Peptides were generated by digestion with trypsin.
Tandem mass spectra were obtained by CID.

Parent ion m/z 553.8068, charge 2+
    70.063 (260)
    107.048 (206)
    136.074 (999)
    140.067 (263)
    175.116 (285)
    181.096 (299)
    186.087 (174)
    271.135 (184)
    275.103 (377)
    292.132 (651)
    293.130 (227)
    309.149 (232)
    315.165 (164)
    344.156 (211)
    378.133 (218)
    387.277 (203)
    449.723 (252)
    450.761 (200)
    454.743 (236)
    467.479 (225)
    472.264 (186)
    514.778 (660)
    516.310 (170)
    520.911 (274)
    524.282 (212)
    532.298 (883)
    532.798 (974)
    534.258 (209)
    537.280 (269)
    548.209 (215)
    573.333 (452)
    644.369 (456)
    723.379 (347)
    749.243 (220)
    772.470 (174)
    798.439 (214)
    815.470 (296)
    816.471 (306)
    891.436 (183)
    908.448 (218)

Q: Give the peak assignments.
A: 136.074 immonium Y; 292.132 b2; 644.369 y6; 573.333 y5; 275.103 b2-NH3; 816.471 y7 13C; 815.470 y7; 175.116 y1; 798.439 y7-NH3; 534.258 b4; 387.277 y3; 472.264 y8++; 516.310 y4

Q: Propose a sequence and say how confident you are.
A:
1) YQK[Carbamyl]AGEVLR (90%)

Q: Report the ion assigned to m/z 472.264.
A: Ion: y8++. m/z: 472.264. Corresponds to the last 8 residues (QKAGEVLR), charge 2+.